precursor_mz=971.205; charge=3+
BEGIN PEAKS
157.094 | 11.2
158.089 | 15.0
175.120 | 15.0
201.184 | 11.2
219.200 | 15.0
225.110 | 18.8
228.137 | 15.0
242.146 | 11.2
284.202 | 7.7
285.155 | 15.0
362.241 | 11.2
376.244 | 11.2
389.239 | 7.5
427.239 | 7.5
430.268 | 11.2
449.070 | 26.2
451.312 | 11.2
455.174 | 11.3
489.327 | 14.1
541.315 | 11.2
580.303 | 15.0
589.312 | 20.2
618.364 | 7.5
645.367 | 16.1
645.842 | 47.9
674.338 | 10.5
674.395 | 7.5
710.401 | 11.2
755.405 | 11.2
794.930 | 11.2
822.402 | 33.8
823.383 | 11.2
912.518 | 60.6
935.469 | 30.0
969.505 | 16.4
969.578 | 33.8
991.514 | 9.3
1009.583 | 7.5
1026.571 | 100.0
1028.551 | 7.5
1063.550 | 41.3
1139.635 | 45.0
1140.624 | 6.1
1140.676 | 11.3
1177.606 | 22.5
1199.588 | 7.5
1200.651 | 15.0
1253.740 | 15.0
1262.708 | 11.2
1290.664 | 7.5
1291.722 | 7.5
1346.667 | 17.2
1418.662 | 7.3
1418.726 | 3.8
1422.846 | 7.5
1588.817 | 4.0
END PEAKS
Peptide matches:
1. [iTRAQ8plex]-GMGSGQLQNLGAAVAILGGPGTVQGVVR (prob. 0.90)
Modifications: an iTRAQ 8-plex tag on the N-terminus
Molecular formula: C118[13C]7H215N38[15N]O38S
Cleavages seen: 12 of 27
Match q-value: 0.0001
Source protein: Copper chaperone for superoxide dismutase (CCS, O14618)
Species: Homo sapiens
Observed mass: 2910.593 Da
Fragment annotation:
BEGIN PEAKS
157.094 | 11.2 "?"
158.089 | 15.0 "y1-NH3"
175.120 | 15.0 "y1"
201.184 | 11.2 "?"
219.200 | 15.0 "?"
225.110 | 18.8 "?"
228.137 | 15.0 "?"
242.146 | 11.2 "?"
284.202 | 7.7 "?"
285.155 | 15.0 "int(NLG)"
362.241 | 11.2 "b1"
376.244 | 11.2 "?"
389.239 | 7.5 "?"
427.239 | 7.5 "?"
430.268 | 11.2 "?"
449.070 | 26.2 "?"
451.312 | 11.2 "?"
455.174 | 11.3 "?"
489.327 | 14.1 "?"
541.315 | 11.2 "y5-NH3"
580.303 | 15.0 "?"
589.312 | 20.2 "?"
618.364 | 7.5 "y13-NH3^2"
645.367 | 16.1 "?"
645.842 | 47.9 "?"
674.338 | 10.5 "?"
674.395 | 7.5 "?"
710.401 | 11.2 "?"
755.405 | 11.2 "?"
794.930 | 11.2 "?"
822.402 | 33.8 "b6"
823.383 | 11.2 "?"
912.518 | 60.6 "y9"
935.469 | 30.0 "?"
969.505 | 16.4 "?"
969.578 | 33.8 "?"
991.514 | 9.3 "?"
1009.583 | 7.5 "?"
1026.571 | 100.0 "y11"
1028.551 | 7.5 "?"
1063.550 | 41.3 "b8"
1139.635 | 45.0 "y12"
1140.624 | 6.1 "?"
1140.676 | 11.3 "?"
1177.606 | 22.5 "b9"
1199.588 | 7.5 "?"
1200.651 | 15.0 "?"
1253.740 | 15.0 "?"
1262.708 | 11.2 "?"
1290.664 | 7.5 "b10"
1291.722 | 7.5 "?"
1346.667 | 17.2 "?"
1418.662 | 7.3 "?"
1418.726 | 3.8 "b12"
1422.846 | 7.5 "y15"
1588.817 | 4.0 "b14"
END PEAKS

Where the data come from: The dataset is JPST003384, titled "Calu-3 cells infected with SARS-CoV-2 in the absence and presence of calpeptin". This sample is of Homo sapiens origin. The sample: strain: Calu-3; material: cells. Digest: trypsin. The instrument was TripleTOF 5600.